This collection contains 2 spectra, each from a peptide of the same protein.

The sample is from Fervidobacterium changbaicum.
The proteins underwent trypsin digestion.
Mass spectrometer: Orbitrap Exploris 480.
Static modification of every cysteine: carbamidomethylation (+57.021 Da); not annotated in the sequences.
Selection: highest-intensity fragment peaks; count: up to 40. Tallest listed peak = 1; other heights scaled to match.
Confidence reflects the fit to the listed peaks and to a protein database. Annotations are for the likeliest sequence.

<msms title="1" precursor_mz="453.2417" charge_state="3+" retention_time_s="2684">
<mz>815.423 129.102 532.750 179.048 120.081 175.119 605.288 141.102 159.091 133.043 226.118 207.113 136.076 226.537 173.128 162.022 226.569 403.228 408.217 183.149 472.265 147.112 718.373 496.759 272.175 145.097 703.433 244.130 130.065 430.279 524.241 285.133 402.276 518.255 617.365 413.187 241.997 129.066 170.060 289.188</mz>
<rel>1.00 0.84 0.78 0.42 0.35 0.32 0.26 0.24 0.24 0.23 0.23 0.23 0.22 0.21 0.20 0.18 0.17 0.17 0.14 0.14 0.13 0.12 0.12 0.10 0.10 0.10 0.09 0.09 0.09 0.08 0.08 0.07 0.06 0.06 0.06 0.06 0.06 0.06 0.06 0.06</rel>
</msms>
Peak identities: 159.091 (imm W), 175.119 (y1), 272.175 (a2), 403.228 (y3), 408.217 (y7^2), 472.265 (y8^2), 518.255 (y4), 605.288 (y5), 718.373 (y6), 815.423 (y7)
Candidates:
1. IWDKPISDVER, 99%

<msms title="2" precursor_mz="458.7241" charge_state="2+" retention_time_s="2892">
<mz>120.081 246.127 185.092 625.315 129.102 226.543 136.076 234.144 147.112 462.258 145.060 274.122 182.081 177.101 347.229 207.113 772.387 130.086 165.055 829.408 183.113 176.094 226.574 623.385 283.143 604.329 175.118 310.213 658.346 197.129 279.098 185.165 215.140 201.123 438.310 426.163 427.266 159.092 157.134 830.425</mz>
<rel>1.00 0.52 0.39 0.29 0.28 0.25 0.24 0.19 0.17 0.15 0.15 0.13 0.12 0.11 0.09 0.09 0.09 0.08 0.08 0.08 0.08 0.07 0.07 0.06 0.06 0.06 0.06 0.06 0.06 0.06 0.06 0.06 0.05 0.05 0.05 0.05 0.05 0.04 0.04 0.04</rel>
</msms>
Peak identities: 120.081 (imm F), 129.102 (y1-H2O), 130.086 (y1-NH3), 136.076 (imm Y), 145.060 (b2), 147.112 (y1), 183.113 (int LS-H2O), 201.123 (int LS), 234.144 (y2), 274.122 (b3-H2O), 279.098 (int YD), 347.229 (y3), 426.163 (int FYD), 462.258 (y4), 625.315 (y5), 772.387 (y6), 829.408 (y7)
Candidates:
1. SGFYDLSK, 99%

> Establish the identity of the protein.
Aldo/keto reductase (CBS1_06085, A0ABX5QT99).

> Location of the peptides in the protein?
IWDKPISDVER (22-32), SGFYDLSK (84-91).

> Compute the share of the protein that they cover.
6% (19 of 308 residues).